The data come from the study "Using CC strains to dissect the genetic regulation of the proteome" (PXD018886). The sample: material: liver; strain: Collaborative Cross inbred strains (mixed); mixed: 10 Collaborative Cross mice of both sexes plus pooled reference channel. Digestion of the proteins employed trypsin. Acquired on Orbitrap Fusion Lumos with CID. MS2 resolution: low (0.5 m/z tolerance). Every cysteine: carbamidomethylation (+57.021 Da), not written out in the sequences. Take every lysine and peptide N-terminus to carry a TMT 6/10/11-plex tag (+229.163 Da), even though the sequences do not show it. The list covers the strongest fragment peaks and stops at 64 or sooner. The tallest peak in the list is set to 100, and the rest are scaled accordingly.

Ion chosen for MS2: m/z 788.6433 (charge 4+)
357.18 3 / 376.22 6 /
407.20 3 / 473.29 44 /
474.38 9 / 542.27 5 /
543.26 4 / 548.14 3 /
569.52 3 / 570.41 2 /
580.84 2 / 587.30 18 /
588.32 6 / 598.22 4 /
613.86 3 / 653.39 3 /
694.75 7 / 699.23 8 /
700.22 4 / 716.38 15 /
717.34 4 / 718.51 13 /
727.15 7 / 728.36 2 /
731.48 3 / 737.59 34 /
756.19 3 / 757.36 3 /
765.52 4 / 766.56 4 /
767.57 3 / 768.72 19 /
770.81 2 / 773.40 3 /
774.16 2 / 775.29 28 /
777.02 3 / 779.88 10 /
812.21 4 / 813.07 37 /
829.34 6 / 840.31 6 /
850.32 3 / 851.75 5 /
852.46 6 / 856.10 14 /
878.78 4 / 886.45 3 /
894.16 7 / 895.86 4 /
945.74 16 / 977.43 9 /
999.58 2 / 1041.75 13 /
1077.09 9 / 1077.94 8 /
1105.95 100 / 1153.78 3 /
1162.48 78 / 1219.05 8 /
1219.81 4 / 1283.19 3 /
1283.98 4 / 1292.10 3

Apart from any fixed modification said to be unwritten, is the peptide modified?
Yes, specifically oxidation on M5 and oxidation on M10.

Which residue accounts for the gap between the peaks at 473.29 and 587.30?
Gap 114.01: asparagine (N), residue mass 114.04.

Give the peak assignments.
y1 +K 376.22, y2 +P 473.29, y3 +N 587.30, y4 +E 716.38, y5 +L 829.34, y7 +GI 999.58, y22^3 945.74, b14^2 977.43, b15^2 +E 1041.75, b16^2 +A 1077.09, b17^2 +G 1105.95, b18^2 +I 1162.48, b20^2 +LE 1283.19, y2 isotope 474.38, y3 isotope 588.32, y4 isotope 717.34

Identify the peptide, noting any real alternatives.
SPWSM(ox)DENLM(ox)HISYEAGILENPK
Confidence: firm, 99%